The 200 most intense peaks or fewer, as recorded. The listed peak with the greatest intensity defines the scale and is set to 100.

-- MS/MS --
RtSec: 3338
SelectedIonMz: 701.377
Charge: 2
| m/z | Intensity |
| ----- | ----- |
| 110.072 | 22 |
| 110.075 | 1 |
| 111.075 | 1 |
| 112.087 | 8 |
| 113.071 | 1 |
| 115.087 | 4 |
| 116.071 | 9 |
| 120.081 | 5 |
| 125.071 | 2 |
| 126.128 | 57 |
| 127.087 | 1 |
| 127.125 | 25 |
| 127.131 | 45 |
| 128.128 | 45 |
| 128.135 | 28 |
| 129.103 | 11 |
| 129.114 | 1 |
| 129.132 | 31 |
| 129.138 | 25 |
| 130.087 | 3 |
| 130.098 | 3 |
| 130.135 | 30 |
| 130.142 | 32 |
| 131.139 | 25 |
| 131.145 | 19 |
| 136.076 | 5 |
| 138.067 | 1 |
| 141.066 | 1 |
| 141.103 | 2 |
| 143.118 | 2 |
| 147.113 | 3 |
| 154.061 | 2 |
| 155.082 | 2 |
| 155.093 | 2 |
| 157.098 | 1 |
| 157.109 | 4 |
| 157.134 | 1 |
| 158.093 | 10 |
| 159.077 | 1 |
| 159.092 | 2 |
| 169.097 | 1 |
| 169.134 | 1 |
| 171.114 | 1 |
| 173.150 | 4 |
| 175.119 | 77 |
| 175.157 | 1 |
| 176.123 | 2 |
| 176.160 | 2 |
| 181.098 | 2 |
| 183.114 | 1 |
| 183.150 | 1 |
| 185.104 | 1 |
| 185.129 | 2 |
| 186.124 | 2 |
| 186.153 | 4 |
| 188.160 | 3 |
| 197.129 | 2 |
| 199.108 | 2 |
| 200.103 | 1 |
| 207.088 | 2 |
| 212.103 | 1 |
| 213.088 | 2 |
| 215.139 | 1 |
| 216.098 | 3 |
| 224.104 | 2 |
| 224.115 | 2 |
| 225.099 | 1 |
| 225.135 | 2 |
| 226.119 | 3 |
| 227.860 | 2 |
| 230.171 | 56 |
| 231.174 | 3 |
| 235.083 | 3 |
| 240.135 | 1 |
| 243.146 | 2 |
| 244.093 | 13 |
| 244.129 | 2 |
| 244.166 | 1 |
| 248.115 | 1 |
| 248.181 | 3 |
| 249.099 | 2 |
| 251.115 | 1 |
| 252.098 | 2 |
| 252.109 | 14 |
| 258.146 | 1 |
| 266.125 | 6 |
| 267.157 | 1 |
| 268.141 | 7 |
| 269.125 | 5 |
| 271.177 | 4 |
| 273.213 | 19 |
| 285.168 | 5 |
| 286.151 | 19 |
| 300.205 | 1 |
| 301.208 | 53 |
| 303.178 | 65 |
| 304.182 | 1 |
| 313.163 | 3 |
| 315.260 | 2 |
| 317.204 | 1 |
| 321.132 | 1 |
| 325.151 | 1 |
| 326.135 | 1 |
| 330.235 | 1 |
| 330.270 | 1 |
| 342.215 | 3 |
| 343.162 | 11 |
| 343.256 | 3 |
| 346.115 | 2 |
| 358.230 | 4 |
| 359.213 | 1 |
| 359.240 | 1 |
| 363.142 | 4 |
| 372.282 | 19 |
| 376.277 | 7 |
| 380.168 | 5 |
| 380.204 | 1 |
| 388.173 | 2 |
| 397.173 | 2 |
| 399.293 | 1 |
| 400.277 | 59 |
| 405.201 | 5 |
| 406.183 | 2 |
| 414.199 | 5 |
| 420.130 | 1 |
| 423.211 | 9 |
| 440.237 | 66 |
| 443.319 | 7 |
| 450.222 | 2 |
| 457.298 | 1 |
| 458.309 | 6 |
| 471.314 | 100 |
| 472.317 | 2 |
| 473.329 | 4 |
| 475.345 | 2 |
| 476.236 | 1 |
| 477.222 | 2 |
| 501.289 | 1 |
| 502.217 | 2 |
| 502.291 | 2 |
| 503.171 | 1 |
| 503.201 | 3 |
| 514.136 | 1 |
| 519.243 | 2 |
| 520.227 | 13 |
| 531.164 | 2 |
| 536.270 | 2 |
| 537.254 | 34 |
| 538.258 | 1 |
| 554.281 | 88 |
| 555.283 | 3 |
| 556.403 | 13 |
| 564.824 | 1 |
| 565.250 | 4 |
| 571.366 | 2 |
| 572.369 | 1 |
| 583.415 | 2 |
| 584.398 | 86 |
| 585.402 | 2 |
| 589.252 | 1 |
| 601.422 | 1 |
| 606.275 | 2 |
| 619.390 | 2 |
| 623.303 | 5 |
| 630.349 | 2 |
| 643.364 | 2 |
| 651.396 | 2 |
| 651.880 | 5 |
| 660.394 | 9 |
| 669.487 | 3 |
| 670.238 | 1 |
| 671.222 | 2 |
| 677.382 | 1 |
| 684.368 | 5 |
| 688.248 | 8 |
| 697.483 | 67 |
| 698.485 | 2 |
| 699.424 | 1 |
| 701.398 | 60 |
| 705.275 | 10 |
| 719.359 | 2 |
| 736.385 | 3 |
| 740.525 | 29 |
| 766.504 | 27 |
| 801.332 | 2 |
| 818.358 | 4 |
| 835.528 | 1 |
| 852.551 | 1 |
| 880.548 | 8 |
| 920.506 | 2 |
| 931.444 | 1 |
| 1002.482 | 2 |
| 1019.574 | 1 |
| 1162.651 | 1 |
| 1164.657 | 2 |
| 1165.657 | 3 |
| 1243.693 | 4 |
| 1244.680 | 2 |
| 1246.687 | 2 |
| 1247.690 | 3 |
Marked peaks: b3 at 471.314 | y4 at 554.281 | b4 at 584.398 | y1 at 175.119 | b5 at 697.483 | y3 at 440.237 | y2 at 303.178 | b2 at 400.277 | reporter ion at 126.128 | cleaved tag at 230.171 | b1 at 301.208 | reporter ion at 128.128 | reporter ion at 127.131 | y4-NH3 at 537.254 | reporter ion at 130.142 | reporter ion at 129.132 | reporter ion at 130.135 | reporter ion at 128.135 | reporter ion at 129.138 | reporter ion at 127.125 | reporter ion at 131.139 | imm(H) at 110.072 | y2-NH3 at 286.151 | reporter ion at 131.145 | a1 at 273.213 | a2 at 372.282 | internal NH at 252.109 | a4 at 556.403 | y1-NH3 at 158.093 | y5 at 705.275 | y3-NH3 at 423.211 | imm(R-NH3) at 112.087 | y5-NH3 at 688.248 | a3 at 443.319 | internal HQ at 266.125 | y2-H2O at 285.168 | internal NHQ at 380.168 | y1-H2O at 157.109 | y6 at 818.358 | a5 at 669.487 | y4 isotope at 555.283 | cleaved tag isotope at 231.174 | y6-NH3 at 801.332 | y8 at 1002.482 | b5 isotope at 698.485 | internal AI at 185.129 | b4 isotope at 585.402 | internal C[+47.9847]NHQ at 531.164 | y4-H2O at 536.270 | internal NH-CO at 224.115 | b3 isotope at 472.317 | internal VA-CO at 143.118 | y1 isotope at 176.123 | imm(H) isotope at 111.075 | internal AI-CO at 157.134 | y2 isotope at 304.182 | internal VA at 171.114 | imm(R) at 129.114 | y7 at 931.444 | y4-NH3 isotope at 538.258
First choice: [+229.1629]-AVAILC[+47.9847]NHQR - 90%
Modified residues: a TMT 6/10/11-plex tag on the N-terminus and trioxidation on C6
Chemical formula: C55[13C]4H101N18[15N]O18S
Share of listed intensity explained: 74%
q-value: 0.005
Neutral mass: 1400.739 Da

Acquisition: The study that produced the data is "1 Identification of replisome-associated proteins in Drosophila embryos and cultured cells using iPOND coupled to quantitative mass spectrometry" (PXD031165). The sample material stems from Drosophila melanogaster. The sample: extract: iPOND streptavidin pull-down of EdU-labelled nascent chromatin; multiplexed conditions: EdU pulse and thymidine chase replicates. Digestion protease: trypsin. Fragmentation: HCD.